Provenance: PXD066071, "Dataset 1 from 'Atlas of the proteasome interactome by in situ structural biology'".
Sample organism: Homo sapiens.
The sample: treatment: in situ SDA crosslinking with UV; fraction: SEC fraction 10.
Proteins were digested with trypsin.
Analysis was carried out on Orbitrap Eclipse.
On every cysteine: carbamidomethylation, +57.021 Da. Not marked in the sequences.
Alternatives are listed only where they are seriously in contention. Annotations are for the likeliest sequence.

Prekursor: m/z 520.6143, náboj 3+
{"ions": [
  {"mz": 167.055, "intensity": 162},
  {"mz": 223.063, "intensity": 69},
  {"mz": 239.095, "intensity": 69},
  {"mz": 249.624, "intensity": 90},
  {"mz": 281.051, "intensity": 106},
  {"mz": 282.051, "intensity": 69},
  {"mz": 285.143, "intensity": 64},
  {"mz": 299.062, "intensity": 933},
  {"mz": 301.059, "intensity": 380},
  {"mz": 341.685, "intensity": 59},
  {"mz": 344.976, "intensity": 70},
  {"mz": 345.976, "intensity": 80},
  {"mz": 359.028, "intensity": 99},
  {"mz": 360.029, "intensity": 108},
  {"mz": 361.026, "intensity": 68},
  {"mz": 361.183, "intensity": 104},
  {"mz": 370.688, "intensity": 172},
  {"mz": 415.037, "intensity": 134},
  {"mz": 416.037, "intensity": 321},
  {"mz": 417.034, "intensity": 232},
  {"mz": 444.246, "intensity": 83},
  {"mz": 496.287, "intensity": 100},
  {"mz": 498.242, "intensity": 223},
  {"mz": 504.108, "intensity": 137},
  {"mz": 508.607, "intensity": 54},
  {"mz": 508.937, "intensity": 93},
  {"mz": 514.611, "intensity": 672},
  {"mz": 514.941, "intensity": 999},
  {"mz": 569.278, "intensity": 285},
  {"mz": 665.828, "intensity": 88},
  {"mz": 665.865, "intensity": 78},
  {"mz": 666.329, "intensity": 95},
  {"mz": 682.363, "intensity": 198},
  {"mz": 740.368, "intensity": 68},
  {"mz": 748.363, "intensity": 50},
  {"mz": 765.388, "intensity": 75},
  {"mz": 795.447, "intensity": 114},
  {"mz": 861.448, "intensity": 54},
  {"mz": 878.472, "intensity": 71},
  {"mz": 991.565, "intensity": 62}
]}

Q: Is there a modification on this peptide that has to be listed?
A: Modifications to report: none.

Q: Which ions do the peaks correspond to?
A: 249.624 (y4^2+) | 341.685 (y6^2+) | 361.183 (y3) | 444.246 (y12^3+) | 496.287 (b9^2+) | 498.242 (y4) | 514.611 (p-H2O^3+) | 514.941 (p-NH3^3+) | 665.865 (y12^2+) | 682.363 (y6) | 748.363 (b7-NH3) | 765.388 (b7) | 795.447 (y7) | 861.448 (b8-NH3) | 878.472 (b8) | 991.565 (b9)

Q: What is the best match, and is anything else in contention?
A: QTHTTPVLLAHGER (prob. 99%)